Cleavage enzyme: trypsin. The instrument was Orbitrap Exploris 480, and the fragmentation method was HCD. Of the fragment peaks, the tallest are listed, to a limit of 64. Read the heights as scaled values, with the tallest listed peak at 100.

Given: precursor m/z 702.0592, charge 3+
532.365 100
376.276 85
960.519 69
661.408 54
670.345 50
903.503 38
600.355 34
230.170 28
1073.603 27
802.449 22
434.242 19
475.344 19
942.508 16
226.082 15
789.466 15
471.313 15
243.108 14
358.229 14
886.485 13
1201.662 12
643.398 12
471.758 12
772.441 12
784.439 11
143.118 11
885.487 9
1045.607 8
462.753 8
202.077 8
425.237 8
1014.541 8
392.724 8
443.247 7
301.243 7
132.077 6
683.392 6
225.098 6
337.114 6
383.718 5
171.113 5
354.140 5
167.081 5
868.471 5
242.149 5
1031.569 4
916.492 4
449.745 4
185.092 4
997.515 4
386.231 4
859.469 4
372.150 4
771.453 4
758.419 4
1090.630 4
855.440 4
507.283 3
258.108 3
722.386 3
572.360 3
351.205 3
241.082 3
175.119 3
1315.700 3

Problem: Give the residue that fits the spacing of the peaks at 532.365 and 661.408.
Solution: With a residue mass of 129.043, glutamate (E) matches the gap of 129.043.

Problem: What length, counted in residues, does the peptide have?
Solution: Length: 15 residues.

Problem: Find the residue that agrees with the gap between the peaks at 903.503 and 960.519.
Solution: The separation is 57.016, consistent with glycine (G) at residue mass 57.021.

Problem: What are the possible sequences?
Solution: [+229.1629]-QLETTTGLQNQEGVK[+229.1629], probability 0.99

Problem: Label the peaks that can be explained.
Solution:
mz,ion
143.118,int GL-CO
171.113,int GL
230.170,whole tag
242.149,int LQ
243.108,int QN
258.108,int QE
354.140,int NQE-H2O
358.229,b1+
372.150,int NQE
376.276,y1+
386.231,y5-H2O++
471.313,b2+
475.344,y2+
507.283,y7-H2O++
532.365,y3+
572.360,a3+
600.355,b3+
643.398,y4-H2O+
661.408,y4+
683.392,b4-H2O+
771.453,y5-H2O+
772.441,y5-NH3+
784.439,b5-H2O+
789.466,y5+
802.449,b5+
885.487,b6-H2O+
903.503,b6+
942.508,b7-H2O+
960.519,b7+
1014.541,y7-NH3+
1031.569,y7+
1045.607,a8+
1073.603,b8+
1201.662,b9+
1315.700,b10+

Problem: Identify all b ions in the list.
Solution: b1, b2, b3, b5, b6, b7, b8, b9 and b10.

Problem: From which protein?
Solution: TonB family protein (EU348_01930, A0A411DI79, Chryseobacterium indologenes), residues 134 to 148.

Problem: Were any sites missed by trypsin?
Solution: Missed sites: 0.

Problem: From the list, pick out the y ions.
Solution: y1, y2, y3, y4, y5 and y7.